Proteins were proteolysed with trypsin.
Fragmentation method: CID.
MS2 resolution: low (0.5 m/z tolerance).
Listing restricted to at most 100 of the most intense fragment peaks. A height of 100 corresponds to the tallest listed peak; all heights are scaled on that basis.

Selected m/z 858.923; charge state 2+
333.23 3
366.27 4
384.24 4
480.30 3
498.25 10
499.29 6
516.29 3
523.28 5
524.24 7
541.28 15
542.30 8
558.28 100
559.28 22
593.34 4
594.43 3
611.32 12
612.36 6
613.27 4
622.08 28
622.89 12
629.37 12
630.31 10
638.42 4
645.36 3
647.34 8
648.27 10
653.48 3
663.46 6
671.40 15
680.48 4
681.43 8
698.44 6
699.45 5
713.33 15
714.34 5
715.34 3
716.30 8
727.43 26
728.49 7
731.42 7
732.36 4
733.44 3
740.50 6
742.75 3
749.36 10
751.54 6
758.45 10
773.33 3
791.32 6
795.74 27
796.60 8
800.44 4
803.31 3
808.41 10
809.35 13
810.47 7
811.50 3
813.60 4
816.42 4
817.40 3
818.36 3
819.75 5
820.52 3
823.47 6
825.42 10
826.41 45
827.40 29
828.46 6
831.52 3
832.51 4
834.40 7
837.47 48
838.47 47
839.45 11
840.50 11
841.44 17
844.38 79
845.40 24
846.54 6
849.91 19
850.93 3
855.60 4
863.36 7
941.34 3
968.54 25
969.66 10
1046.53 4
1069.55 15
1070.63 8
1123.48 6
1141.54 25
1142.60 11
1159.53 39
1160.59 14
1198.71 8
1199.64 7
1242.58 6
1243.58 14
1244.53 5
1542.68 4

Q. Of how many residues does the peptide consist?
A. Residues: 16.

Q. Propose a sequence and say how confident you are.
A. SQSSEETLPSLPQSAR [0.99]

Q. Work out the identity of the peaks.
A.
y3: 333.23
y5-NH3: 541.28
y5: 558.28
y5 isotope: 559.28
b6: 648.27
y6: 671.40
b7-H2O: 731.42
b7: 749.36
y7: 758.45
a8: 834.40
y8-H2O: 837.47
b8-H2O: 844.38
b8-H2O isotope: 845.40
precursor-H2O 2+: 849.91
b9-H2O: 941.34
y9: 968.54
y9 isotope: 969.66
b10: 1046.53
y10: 1069.55
y10 isotope: 1070.63
b11-H2O: 1141.54
b11-H2O isotope: 1142.60
b11: 1159.53
b11 isotope: 1160.59
y11: 1198.71
y11 isotope: 1199.64
b15: 1542.68